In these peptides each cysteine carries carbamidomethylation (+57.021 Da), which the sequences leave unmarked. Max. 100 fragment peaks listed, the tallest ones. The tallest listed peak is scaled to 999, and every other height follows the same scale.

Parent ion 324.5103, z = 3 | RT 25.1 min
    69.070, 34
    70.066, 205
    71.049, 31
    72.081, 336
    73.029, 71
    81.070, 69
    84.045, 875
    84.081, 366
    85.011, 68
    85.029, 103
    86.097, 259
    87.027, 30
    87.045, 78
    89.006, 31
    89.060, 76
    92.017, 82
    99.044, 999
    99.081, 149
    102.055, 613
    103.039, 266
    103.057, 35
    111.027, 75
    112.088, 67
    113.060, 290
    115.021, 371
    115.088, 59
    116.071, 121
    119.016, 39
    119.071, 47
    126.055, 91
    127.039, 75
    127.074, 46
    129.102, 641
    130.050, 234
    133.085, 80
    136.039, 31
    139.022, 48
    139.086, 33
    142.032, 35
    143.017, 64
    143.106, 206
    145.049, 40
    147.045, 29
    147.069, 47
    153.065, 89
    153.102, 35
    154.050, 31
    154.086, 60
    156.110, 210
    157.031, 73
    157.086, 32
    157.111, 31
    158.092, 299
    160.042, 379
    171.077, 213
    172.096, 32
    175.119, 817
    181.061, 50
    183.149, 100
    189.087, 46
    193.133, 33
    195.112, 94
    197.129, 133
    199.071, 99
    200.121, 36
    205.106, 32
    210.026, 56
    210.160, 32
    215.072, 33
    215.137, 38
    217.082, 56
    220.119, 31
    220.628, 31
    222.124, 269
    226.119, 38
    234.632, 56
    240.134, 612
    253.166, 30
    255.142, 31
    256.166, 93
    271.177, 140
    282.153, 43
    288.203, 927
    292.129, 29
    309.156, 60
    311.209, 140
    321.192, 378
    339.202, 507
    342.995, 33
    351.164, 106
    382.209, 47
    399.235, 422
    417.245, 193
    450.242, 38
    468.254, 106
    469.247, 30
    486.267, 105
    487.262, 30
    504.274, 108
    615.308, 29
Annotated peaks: 175.119: y1 | 288.203: y2 | 417.245: y3 | 504.274: y4 | 240.134: b2 | 339.202: b3 | 158.092: y1-NH3 | 271.177: y2-NH3 | 399.235: y3-H2O | 200.121: y3-H2O++ | 486.267: y4-H2O | 615.308: y5-H2O | 222.124: b2-H2O | 321.192: b3-H2O | 84.045: a1 | 311.209: a3 | 189.087: internal ES-CO | 199.071: internal ES-H2O | 217.082: internal ES | 72.081: immonium V | 84.081: immonium K-NH3 | 86.097: immonium L/I | 102.055: immonium E | 112.088: immonium R-NH3 | 103.057: immonium E iso1
Likeliest peptide: (pyro)-EKVESELR
How sure: 55%
Other contenders: nothing close

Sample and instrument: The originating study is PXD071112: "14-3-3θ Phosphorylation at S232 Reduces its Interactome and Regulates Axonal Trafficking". The origin of the sample is Mus musculus. Enzyme: trypsin. The instrument in this experiment was LTQ Orbitrap Velos; ions were fragmented by HCD.